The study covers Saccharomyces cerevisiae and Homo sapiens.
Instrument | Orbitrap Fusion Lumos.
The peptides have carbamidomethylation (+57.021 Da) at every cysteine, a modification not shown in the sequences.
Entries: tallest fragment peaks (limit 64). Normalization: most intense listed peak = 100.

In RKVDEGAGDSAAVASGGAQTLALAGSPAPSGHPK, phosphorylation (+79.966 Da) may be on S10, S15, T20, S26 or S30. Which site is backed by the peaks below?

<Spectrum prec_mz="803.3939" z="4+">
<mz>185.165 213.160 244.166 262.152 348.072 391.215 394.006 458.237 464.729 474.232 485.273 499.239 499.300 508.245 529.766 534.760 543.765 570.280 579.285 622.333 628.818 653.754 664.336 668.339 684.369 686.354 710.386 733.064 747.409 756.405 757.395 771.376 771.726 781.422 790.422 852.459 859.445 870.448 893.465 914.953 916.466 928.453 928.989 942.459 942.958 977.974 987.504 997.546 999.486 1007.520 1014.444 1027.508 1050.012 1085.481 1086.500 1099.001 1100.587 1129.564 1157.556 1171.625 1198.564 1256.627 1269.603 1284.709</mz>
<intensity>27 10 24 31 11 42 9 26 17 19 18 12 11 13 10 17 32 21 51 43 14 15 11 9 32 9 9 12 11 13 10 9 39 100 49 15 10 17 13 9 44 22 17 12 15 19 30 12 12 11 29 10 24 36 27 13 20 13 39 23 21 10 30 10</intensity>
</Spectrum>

A modification at S26 accounts for y6+ at 622.333 and y8+ at 790.422, whereas one at S30 does not. When tested against y10+ at 1014.444, y11+ at 1085.481 and y13+ at 1269.603, the placement at S26 holds and the placement at T20 does not. Evidence: y10+ at 1014.444, y11+ at 1085.481 and y13+ at 1269.603. Fits S26. Does not fit S15. Assigned site S26: RKVDEGAGDSAAVASGGAQTLALAGS(ph)PAPSGHPK.

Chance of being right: 99%
Assigned peaks:
mz,ion
244.166,y2+
464.729,b9++
499.239,b10-H2O++
499.300,b4+
508.245,b10++
534.760,b11-H2O++
543.765,b11++
570.280,b12-H2O++
579.285,b12++
622.333,y6+
628.818,b13++
664.336,b14++
668.339,b6-NH3+
756.405,b7+
790.422,y8+
859.445,y9-H3PO4+
893.465,y20-H3PO4++
914.953,b20++
916.466,y10-H3PO4+
928.453,b9+
928.989,y21-H3PO4++
942.459,y20++
942.958,y20++ isotope
977.974,y21++
987.504,y11-H3PO4+
1014.444,y10+
1027.508,y22++
1085.481,y11+
1086.500,y11+ isotope
1100.587,y12-H3PO4+
1129.564,a12+
1157.556,b12+
1171.625,y13-H3PO4+
1198.564,y12+
1256.627,b13+
1269.603,y13+
1284.709,y14-H3PO4+